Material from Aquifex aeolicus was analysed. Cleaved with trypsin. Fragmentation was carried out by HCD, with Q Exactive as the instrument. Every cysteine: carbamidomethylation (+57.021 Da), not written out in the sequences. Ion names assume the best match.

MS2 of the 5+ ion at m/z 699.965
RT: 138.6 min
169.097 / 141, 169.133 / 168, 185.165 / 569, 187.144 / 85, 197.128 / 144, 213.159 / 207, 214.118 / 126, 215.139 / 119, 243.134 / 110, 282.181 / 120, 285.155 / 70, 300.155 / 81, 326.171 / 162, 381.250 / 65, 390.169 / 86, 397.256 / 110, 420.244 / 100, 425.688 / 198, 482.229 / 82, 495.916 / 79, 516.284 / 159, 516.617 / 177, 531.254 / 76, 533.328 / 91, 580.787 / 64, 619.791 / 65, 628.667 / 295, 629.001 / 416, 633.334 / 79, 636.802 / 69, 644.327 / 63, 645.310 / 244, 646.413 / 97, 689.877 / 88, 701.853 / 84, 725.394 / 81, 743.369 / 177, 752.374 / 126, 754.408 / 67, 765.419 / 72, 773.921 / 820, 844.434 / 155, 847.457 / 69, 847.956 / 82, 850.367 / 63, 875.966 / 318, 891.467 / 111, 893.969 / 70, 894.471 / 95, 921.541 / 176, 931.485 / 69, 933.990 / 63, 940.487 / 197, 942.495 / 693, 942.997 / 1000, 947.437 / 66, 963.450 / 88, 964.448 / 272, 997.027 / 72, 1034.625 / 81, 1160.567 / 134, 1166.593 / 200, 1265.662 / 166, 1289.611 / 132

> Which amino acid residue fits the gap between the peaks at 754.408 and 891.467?
A gap of 137.059 fits histidine (H), residue mass 137.059.

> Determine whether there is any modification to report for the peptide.
No, nothing to report.

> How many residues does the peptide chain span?
A total of 31 residues.

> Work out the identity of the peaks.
{"y3 +HLK": 397.256, "y6 +ELD": 754.408, "y7 +H": 891.467, "y9 +FQ": 1166.593, "y10 +V": 1265.662, "y10²⁺": 633.334, "y11²⁺ +I": 689.877, "y12²⁺ +A": 725.394, "y13²⁺ +P": 773.921, "y13³⁺": 516.284, "y14²⁺ +F": 847.457, "y15²⁺ +G": 875.966, "y16²⁺ +E": 940.487, "y17²⁺ +L": 997.027, "b2 +VN": 214.118, "b3 +A": 285.155, "b9": 964.448, "b10²⁺ +P": 531.254, "b11 +V": 1160.567, "b11²⁺": 580.787, "b12 +E": 1289.611, "b12²⁺": 645.310, "b13²⁺ +L": 701.853, "b14²⁺ +T": 752.374, "y16-H2O²⁺": 931.485, "b14-H2O²⁺": 743.369, "int(PA)": 169.097, "int(PV-CO)": 169.133, "int(LT-CO)": 187.144, "int(PV)": 197.128, "int(LT)": 215.139, "int(EL)": 243.134, "int(PAI)": 282.181, "int(LEG)": 300.155, "int(EPV)": 326.171, "int(PAIV)": 381.250, "y13³⁺+i": 516.617, "y14²⁺+i": 847.956}

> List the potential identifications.
VNALNEHGEPVELTLEGFPAIVFQHELDHLK, 0.99
Probable second peptide in the scan: VIPVDSEHNALFQLLSSVK [z=3] - b2 213.159, y4 420.244, y5 533.328, y6 646.413, y8 921.541, y9 1034.625